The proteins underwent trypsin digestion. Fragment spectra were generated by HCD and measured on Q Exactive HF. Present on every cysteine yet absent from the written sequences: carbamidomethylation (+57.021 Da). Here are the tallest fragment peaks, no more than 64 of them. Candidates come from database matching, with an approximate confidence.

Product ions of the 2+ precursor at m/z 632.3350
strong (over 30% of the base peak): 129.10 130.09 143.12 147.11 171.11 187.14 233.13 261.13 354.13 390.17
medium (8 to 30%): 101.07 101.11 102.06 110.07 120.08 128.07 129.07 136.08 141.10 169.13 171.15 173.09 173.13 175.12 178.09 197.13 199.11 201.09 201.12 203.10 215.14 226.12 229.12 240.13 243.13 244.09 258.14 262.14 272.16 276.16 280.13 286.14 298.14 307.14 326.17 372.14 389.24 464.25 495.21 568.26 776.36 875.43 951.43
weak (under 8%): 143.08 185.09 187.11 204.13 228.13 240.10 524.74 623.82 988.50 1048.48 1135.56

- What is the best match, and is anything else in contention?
  KNDFEAAVIEK
ID confidence: near certain

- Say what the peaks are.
  y1-H2O (129.10); y1 (147.11); y1-NH3 (130.09); y2-H2O (258.14); imm(E) (102.06); b8 (875.43); y2 (276.16); y3 (389.24); imm(F) (120.08); b2-NH3 (226.12); b7 (776.36); a1 (101.11); y10 (1135.56); precursor-NH3²⁺ (623.82)

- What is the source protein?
  Pre-rRNA-processing protein pro-1 (pro-1, Q22006, Caenorhabditis elegans), residues 467 to 477.

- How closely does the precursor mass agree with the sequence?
  The expected m/z is 632.3326, making the error +3.8 ppm.

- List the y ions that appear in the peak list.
  y1, y2, y3 and y10.